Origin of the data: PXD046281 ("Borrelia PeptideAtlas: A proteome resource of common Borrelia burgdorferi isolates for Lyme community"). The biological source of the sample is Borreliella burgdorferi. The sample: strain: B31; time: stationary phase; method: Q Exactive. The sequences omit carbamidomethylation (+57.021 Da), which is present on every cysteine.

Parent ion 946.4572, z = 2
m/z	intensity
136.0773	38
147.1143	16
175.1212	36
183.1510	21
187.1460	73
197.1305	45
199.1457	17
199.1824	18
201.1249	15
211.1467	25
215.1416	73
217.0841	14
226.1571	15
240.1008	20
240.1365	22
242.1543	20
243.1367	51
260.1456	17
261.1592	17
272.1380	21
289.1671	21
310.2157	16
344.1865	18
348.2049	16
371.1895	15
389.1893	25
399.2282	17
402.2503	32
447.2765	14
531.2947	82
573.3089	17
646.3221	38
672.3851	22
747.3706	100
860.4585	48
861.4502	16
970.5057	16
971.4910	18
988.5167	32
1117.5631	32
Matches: unassigned